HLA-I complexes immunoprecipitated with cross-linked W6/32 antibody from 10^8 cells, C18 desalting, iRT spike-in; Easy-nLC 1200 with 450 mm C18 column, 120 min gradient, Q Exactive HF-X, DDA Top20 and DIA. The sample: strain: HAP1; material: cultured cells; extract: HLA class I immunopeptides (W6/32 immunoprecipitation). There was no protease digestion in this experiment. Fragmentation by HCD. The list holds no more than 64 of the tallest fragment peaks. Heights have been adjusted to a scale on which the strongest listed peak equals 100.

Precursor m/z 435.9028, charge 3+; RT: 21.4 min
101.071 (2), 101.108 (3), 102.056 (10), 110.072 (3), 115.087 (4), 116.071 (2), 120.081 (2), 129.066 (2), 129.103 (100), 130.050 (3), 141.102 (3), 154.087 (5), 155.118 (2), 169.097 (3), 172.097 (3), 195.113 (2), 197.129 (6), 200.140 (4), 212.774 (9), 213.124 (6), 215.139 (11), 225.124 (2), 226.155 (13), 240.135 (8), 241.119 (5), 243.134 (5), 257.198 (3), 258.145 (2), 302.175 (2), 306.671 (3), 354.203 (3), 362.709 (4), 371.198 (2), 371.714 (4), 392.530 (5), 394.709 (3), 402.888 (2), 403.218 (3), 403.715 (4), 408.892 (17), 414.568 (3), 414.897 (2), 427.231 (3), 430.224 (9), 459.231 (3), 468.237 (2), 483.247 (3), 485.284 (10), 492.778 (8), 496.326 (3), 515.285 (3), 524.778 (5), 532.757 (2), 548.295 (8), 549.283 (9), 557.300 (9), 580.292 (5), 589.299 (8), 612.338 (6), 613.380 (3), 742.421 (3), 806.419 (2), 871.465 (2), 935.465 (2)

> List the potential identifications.
KELEEKNRM(+15.99)L
P(correct): 99%

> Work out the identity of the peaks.
101.108,a1
102.056,Imm-E
215.139,y2-CH4SO
240.135,b2-H2O
241.119,b2-NH3
258.145,b2
354.203,b3-NH3
371.714,y6-CH4SO^2+
394.709,y6-H2O^2+
403.715,y6^2+
414.568,p-CH4SO^3+
427.231,b7-H2O^2+
430.224,p-NH3^3+
459.231,y7-H2O^2+
468.237,y7^2+
483.247,b4-NH3
485.284,y4-CH4SO
492.778,y8-CH4SO^2+
524.778,y8^2+
549.283,y4
557.300,y9-CH4SO^2+
580.292,y9-H2O^2+
589.299,y9^2+
613.380,y5-CH4SO
742.421,y6-CH4SO
806.419,y6
871.465,y7-CH4SO
935.465,y7

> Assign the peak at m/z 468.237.
m/z 468.237 = y7^2+; the last 7 residues (EEKNRML), charge 2+.